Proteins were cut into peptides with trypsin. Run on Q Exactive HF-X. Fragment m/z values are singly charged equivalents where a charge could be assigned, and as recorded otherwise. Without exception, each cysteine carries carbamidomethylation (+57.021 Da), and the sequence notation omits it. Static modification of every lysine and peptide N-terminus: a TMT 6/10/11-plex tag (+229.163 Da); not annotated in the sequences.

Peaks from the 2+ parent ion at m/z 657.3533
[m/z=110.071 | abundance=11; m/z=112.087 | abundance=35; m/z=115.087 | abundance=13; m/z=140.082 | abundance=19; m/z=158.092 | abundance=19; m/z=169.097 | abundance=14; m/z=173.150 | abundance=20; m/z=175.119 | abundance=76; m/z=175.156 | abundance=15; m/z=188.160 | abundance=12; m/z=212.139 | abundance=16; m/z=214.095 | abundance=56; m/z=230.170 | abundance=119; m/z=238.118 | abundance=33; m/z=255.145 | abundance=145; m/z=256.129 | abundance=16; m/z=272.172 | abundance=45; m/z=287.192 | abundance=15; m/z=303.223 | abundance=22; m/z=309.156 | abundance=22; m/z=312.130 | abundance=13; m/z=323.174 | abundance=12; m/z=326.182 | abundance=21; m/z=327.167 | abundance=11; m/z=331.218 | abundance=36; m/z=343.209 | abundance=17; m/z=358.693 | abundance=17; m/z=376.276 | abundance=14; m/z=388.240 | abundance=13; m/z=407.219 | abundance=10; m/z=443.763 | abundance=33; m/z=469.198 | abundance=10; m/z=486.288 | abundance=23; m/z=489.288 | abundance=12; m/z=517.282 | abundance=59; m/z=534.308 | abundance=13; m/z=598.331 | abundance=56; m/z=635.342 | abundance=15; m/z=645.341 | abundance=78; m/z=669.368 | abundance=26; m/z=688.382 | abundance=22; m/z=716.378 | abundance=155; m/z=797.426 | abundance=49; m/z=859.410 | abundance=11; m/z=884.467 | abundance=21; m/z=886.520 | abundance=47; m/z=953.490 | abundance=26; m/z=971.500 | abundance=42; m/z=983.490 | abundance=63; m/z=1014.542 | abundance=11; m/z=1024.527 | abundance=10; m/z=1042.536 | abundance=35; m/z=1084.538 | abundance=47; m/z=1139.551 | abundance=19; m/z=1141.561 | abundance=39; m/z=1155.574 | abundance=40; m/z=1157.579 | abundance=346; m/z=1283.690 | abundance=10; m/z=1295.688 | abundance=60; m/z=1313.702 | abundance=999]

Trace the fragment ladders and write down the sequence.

Precursor m/z = 657.3533, charge = 2+, neutral mass = 1312.692 Da.

y ladder, starting at 19.018 for water plus a proton, read from the C-terminus:
y1 175.119: +156.101 = R
y2 272.172: +97.053 = P
y3 343.209: +71.037 = A
y 598.331: +255.122 = a stretch that the mass alone does not identify
y 669.368: +71.037 = A
y 797.426: +128.058 = Q
y 983.490: +186.064 = tentatively W, or A + D, or E + G, order unknown
From the end of the y ladder to the whole peptide (MH+): 330.21 = T with the terminal +229.16

b series, read from the N-terminus, starting from a proton (1.007):
b1 331.218: +330.211 = T with the terminal +229.16
b2 388.240: +57.022 = G
b3 517.282: +129.042 = E
b4 645.341: +128.059 = Q
b5 716.378: +71.037 = A
b7 884.467: +168.089 = tentatively A + P, order unknown
b8 971.500: +87.033 = S
b9 1042.536: +71.036 = A
How far from the last b ion to MH+ minus water? 253.15 = tentatively P + R, order unknown

So far the sequence reads TGEQA{168.089}SAPR, with masses in place of the unread parts.

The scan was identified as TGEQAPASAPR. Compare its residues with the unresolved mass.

Gap 168.089 -> PA (168.090)
The peptide's calculated mass is 1312.694 Da.

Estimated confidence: confident
Fragment annotation:
immonium R-NH3	112.087
y1-NH3	158.092
y1	175.119
intact tag	230.170
int. PAS-H2O	238.118
y2-NH3	255.145
int. PAS	256.129
y2	272.172
a1	303.223
y3-NH3	326.182
int. APAS	327.167
b1	331.218
y3	343.209
b2	388.240
a3	489.288
b3	517.282
y6	598.331
b4	645.341
y7	669.368
a5	688.382
b5	716.378
y8	797.426
b7	884.467
b8-H2O	953.490
b8	971.500
y10	983.490
a9	1014.542
b9-H2O	1024.527
b9	1042.536
prec	1313.702